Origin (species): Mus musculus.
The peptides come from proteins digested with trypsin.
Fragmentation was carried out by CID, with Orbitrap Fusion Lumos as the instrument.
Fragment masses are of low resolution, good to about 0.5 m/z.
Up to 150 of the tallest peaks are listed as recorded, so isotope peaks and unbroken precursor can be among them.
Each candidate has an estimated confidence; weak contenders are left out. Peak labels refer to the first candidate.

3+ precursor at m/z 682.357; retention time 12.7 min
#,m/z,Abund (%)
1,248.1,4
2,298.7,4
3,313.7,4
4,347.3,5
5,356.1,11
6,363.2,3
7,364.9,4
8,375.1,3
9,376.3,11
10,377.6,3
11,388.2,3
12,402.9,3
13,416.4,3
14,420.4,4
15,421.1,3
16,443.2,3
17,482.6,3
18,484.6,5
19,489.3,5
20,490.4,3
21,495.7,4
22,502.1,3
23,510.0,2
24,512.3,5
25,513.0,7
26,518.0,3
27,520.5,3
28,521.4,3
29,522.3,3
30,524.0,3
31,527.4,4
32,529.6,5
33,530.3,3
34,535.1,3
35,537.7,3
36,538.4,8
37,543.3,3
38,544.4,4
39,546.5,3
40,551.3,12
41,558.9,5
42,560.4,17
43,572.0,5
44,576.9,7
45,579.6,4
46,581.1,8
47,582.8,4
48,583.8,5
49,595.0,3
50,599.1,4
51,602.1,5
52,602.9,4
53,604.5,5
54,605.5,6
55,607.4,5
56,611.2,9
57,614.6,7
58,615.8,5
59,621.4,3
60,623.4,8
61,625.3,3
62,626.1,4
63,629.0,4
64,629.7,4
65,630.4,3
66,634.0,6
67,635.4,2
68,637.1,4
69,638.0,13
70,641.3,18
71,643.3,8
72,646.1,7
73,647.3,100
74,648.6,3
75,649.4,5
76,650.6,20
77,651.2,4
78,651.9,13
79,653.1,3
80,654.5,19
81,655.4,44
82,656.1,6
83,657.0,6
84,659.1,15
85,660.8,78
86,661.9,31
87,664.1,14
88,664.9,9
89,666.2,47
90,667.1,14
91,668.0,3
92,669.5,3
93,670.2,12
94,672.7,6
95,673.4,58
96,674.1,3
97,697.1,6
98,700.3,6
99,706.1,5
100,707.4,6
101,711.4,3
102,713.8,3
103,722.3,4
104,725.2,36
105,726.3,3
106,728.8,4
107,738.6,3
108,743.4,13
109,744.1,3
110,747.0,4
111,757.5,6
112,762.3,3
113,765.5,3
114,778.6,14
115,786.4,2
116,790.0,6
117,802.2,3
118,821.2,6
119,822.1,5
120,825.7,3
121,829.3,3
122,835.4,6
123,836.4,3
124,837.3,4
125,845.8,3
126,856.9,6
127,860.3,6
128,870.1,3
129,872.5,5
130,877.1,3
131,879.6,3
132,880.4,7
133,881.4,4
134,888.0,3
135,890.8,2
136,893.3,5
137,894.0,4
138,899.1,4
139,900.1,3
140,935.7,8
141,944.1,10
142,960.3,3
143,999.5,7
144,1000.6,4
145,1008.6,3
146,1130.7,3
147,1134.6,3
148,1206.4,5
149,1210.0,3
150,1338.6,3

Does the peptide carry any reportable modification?
Reportable modification: yes; a TMT 6/10/11-plex tag on the N-terminus, oxidation on M12 and a TMT 6/10/11-plex tag on K15.

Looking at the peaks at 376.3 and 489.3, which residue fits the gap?
A residue mass of 113.1, that of leucine or isoleucine (L/I), matches the observed gap of 113.0.

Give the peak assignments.
376.3	y1
489.3	y2
560.4	y3
651.9	y10-H2O++
660.8	y10++
670.2	b11++
725.2	b5
726.3	b5 isotope
743.4	b12++
778.6	b13++
1338.6	b11

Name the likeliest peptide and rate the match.
1. [TMT6plex]-AGHMVPSDQGEM[Oxidation]ALK[TMT6plex] - firm, 99%

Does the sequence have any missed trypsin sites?
The peptide contains none.

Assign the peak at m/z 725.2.
The ion b5 gives the peak at m/z 725.2; it corresponds to the first 5 residues (AGHMV), charge 1+.

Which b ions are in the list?
b5, b11, b12 and b13.

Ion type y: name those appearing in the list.
y1, y2, y3 and y10.